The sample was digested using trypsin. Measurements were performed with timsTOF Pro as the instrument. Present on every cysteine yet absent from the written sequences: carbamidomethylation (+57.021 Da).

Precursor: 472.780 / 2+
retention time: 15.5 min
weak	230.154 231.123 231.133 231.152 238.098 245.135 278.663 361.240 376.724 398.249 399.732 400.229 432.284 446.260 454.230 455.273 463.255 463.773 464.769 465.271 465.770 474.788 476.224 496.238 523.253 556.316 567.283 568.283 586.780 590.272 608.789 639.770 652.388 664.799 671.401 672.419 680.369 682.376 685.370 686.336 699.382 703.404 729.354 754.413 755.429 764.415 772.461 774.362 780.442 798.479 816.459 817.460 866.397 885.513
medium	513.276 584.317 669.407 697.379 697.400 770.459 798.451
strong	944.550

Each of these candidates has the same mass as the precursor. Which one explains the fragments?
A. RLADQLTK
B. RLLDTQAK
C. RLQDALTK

The peptide is RLQDALTK (C).

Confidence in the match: fairly confident
Peak annotations: 230.154 y2-18, 231.133 y2-17, 361.240 y3, 398.249 b3, 399.732 b7^2+, 432.284 y4, 463.773 precursor-18^2+, 513.276 b4, 567.283 b5-17, 584.317 b5, 669.407 a6, 680.369 b6-17, 697.400 b6, 780.442 b7-18, 798.451 b7, 944.550 precursor